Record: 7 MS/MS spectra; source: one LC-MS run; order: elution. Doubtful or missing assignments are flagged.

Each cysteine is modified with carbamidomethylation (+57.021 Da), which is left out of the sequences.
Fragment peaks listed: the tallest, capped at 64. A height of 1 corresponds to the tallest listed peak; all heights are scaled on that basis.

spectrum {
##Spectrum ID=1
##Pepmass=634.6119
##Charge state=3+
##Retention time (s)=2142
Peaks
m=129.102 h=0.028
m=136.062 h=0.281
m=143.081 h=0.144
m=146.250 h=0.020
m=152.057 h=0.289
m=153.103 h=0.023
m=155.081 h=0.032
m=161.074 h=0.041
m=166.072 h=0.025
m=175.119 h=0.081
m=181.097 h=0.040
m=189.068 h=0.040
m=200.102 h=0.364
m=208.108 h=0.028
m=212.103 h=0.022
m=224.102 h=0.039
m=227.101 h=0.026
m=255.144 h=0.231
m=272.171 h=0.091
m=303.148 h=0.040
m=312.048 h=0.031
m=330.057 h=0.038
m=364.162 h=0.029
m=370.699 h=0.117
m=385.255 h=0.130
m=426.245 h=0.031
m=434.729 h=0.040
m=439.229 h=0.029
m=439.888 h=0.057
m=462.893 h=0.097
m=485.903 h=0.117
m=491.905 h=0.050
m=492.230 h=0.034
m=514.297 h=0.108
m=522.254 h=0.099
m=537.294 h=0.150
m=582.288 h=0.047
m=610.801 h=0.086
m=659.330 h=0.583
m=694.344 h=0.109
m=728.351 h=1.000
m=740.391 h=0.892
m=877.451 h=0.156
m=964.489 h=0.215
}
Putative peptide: AAGMSS[+79.9663]PGAQSHPEELPR (0.70); AAGMS[+79.9663]SPGAQSHPEELPR (0.30)
Protein: Unconventional myosin-IXb (MYO9B, Q13459)
Location: 712-729
Taxon: Homo sapiens
Assigned peaks (first sequence): 175.119 y1 | 272.171 y2 | 385.255 y3 | 514.297 y4 | 740.391 y6 | 370.699 y6²⁺ | 877.451 y7 | 439.229 y7²⁺ | 964.489 y8 | 582.288 y10²⁺ | 610.801 y11²⁺ | 659.330 y12²⁺ | 143.081 b2 | 200.102 b3 | 255.144 y2-NH3 | 155.081 internal PG | 161.074 internal GM-CO | 189.068 internal GM | 227.101 internal PE | 364.162 internal HPE

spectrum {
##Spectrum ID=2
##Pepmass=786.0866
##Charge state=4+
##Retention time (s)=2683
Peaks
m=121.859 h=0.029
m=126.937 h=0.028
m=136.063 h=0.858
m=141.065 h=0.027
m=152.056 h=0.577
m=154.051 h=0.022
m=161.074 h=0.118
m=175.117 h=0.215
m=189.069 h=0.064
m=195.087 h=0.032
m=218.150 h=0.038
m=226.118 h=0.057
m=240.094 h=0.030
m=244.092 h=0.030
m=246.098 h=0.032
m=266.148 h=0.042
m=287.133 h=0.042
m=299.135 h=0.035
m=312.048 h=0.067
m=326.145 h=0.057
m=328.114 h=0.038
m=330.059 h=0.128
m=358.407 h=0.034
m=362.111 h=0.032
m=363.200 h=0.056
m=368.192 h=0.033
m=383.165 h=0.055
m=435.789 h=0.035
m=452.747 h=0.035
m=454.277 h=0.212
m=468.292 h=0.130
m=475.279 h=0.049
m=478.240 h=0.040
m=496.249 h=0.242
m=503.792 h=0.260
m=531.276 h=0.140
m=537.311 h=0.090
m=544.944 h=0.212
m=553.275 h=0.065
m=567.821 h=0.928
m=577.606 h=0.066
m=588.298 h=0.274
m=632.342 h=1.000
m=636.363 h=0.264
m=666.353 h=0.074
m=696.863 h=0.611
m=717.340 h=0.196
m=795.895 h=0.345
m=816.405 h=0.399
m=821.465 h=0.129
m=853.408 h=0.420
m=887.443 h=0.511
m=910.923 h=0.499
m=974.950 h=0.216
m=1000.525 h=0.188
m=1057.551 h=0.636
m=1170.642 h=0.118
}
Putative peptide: GMAYGHIDSYGADDS[+79.9663]EEEGAGPVERPPVR (0.90)
Protein: E3 ubiquitin-protein ligase Praja-1 (PJA1, Q8NG27)
Location: 112-140
Taxon: Homo sapiens
Assigned peaks: 175.117 y1 | 468.292 y4 | 475.279 y8²⁺ | 503.792 y9²⁺ | 567.821 y11²⁺ | 632.342 y12²⁺ | 696.863 y13²⁺ | 189.069 b2 | 795.895 y15-H3PO4²⁺ | 853.408 y16-H3PO4²⁺ | 910.923 y17-H3PO4²⁺ | 974.950 y19-H3PO4²⁺ | 161.074 a2 | 195.087 internal GH | 226.118 internal AGP | 244.092 internal GAD

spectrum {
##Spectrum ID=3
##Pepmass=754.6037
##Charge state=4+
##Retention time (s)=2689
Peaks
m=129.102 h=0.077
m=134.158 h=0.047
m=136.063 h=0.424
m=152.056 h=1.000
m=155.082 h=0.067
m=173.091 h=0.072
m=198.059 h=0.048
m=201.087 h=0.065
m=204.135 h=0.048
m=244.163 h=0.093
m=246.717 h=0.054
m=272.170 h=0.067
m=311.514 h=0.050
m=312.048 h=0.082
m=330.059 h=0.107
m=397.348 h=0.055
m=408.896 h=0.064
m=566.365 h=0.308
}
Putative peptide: AESSSGGGTVPSSAGILEQGPSPGDGS[+79.9663]PPKPK (0.35); AESSSGGGTVPSSAGILEQGPS[+79.9663]PGDGSPPKPK (0.15); anything else (0.50)
Assigned peaks (first sequence): 244.163 y2 | 566.365 y5 | 201.087 b2 | 129.102 y1-H2O | 173.091 a2

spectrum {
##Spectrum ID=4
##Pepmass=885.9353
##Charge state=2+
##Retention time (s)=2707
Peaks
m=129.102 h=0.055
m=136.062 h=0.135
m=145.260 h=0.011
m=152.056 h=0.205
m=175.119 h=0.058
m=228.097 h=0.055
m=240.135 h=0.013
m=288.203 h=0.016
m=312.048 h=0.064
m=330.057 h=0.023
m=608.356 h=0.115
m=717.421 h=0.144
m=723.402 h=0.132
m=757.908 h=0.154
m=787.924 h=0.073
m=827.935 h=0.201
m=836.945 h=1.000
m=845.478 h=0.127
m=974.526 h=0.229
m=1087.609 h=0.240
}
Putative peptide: SAS[+79.9663]TEKLEQGTSALIR (0.90)
Protein: MAP7 domain-containing protein 3 (MAP7D3, Q8IWC1)
Location: 183-198
Taxon: Homo sapiens
Assigned peaks: 175.119 y1 | 288.203 y2 | 717.421 y7 | 845.478 y8 | 974.526 y9 | 1087.609 y10 | 608.356 y11²⁺ | 723.402 y13²⁺ | 757.908 y14-H3PO4²⁺ | 228.097 b3-H3PO4 | 836.945 prec-H3PO4²⁺

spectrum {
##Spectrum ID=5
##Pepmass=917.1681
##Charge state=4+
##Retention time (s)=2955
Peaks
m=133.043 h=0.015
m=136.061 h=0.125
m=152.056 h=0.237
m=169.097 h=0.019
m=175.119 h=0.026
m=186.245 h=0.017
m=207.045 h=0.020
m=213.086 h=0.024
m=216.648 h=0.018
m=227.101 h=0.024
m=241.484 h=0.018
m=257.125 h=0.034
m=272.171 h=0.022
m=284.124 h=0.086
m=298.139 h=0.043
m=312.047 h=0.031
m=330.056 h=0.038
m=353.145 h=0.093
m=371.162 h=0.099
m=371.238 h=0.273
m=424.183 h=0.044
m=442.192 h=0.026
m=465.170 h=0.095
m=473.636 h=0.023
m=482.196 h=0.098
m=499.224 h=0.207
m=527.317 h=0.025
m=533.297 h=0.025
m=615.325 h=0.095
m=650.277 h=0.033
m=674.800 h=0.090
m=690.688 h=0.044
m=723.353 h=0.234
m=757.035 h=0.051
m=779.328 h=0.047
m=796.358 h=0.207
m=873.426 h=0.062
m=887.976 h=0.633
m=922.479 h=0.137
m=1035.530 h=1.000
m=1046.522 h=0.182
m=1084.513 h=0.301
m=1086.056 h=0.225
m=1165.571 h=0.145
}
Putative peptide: AGQNQPAEPDASACTPES[+79.9663]PQEELLSRPAPADVPR (0.90)
Protein: Junctional cadherin 5-associated protein (JCAD, Q9P266)
Location: 1106-1139
Taxon: Homo sapiens
Assigned peaks: 175.119 y1 | 272.171 y2 | 371.238 y3 | 533.297 y10²⁺ | 887.976 y16²⁺ | 1084.513 y19²⁺ | 723.353 y19³⁺ | 757.035 y20³⁺ | 257.125 b3 | 371.162 b4 | 499.224 b5 | 796.358 b8 | 922.479 y17-H3PO4²⁺ | 1035.530 y19-H3PO4²⁺ | 1086.056 y20-H3PO4²⁺ | 482.196 b5-NH3 | 650.277 b7-NH3 | 779.328 b8-NH3 | 169.097 internal PA | 213.086 internal PD | 227.101 internal EP | 284.124 internal PDA | 298.139 internal PAE | 442.192 internal PDASA | 133.043 imm C(cam)

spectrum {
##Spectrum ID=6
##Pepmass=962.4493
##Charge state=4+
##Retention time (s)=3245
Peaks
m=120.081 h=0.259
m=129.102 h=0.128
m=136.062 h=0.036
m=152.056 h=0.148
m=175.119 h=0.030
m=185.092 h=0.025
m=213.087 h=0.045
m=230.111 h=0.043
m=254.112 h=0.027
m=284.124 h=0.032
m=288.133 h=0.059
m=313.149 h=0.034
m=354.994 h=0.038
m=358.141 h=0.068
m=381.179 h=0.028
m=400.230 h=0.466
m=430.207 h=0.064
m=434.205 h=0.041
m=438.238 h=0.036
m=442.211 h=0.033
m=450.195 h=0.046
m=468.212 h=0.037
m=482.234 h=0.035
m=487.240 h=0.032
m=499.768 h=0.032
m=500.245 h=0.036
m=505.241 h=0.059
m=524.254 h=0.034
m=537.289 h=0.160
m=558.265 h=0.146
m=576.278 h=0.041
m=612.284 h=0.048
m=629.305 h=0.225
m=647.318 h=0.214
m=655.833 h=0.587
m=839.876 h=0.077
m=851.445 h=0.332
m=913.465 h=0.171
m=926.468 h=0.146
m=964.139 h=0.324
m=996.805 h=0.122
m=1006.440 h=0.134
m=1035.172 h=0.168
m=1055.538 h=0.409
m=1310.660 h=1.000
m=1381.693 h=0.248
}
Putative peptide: AAFGTQAPDPGSTES[+79.9663]LQEKPMEIAPSAGFGGSLHPGAR (0.35); AAFGTQAPDPGS[+79.9663]TESLQEKPMEIAPSAGFGGSLHPGAR (0.30); AAFGTQAPDPGST[+79.9663]ESLQEKPMEIAPSAGFGGSLHPGAR (0.20); anything else (0.15)
Protein: Serine/threonine-protein kinase ULK1 (ULK1, O75385)
Location: 705-742
Taxon: Homo sapiens
Assigned peaks (first sequence): 175.119 y1 | 400.230 y4 | 537.289 y5 | 851.445 y9 | 499.768 y10²⁺ | 1055.538 y11 | 1310.660 y14 | 655.833 y14²⁺ | 1381.693 y15 | 926.468 y19²⁺ | 996.805 y29³⁺ | 576.278 b6 | 647.318 b7 | 430.207 b5-H2O | 558.265 b6-H2O | 629.305 b7-H2O | 185.092 internal PS | 213.087 internal PD | 284.124 internal APD | 313.149 internal PSAG | 358.141 internal PME | 381.179 internal APDP | 434.205 internal FGTQ | 120.081 imm F

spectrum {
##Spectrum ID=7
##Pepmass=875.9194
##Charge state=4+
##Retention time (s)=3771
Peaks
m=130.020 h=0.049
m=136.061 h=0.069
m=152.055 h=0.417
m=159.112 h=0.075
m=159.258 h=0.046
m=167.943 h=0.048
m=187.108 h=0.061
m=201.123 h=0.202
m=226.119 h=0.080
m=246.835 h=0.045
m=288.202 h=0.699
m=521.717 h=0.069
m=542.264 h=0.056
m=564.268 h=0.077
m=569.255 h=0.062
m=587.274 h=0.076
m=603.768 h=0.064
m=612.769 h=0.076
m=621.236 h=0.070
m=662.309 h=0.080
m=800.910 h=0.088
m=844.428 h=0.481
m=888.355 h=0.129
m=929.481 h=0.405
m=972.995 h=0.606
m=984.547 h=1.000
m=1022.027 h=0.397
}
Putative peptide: EVS[+79.9663]SRPST[+79.9663]PGLSVVSGISATSEDIPNKIEDLR (0.10); EVSS[+79.9663]RPST[+79.9663]PGLSVVSGISATSEDIPNKIEDLR (0.10); EVSSRPS[+79.9663]T[+79.9663]PGLSVVSGISATSEDIPNKIEDLR (0.10); EVS[+79.9663]S[+79.9663]RPSTPGLSVVSGISATSEDIPNKIEDLR (0.05); anything else (0.65)
Assigned peaks (first sequence): 288.202 y2 | 984.547 y8 | 800.910 y14²⁺ | 844.428 y15²⁺ | 929.481 y17²⁺ | 972.995 y18²⁺ | 621.236 b5-H2O | 201.123 a2 | 159.112 internal SV-CO | 187.108 internal SV

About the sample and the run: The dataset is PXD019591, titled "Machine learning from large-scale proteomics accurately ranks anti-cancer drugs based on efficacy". The sample under study is from Homo sapiens. Sample details: material: cancer cell line. The protein sample was treated with trypsin for digestion. Tandem mass spectra were obtained on Q Exactive Plus.